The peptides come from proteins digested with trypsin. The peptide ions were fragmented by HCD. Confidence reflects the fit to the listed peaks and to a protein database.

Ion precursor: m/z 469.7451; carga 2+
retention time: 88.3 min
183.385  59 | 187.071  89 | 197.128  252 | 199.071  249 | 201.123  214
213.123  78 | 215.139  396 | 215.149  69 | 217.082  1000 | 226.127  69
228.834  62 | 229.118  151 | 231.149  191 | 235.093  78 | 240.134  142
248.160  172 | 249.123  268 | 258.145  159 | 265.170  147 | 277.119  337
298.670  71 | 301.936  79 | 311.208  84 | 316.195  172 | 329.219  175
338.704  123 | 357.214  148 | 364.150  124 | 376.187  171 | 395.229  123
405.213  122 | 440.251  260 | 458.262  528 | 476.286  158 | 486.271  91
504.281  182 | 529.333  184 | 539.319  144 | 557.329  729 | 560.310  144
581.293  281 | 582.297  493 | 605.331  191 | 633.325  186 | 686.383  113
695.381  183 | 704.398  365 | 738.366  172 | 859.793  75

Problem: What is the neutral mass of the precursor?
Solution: 937.476 Da, i.e. (m/z − 1.00728) × 2.

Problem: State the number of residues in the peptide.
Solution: Length: 8 residues.

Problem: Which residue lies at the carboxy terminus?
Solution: Serine (S)

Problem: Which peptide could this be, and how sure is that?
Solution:
  SLKEVFES [99%]

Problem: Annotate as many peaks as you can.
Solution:
mz,ion
217.08,y2-H2O
557.33,b5
458.26,b4
704.40,b6
440.25,b4-H2O
201.12,b2
529.33,a5
504.28,int KEVF
329.22,b3
738.37,y6
376.19,int EVF
357.21,int KEV
539.32,b5-H2O
364.15,y3-H2O
686.38,b6-H2O
311.21,b3-H2O
235.09,y2

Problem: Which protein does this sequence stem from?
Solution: Small ribosomal subunit protein uS5 (rpsE, Q8KAI8), residues 165 to 172.

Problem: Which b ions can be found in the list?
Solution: b2, b3, b4, b5 and b6.

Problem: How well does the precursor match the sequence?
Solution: The calculated m/z is 469.7451, so the error is 0.0 ppm.

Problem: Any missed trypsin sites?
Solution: Yes: after K3 (1 in all).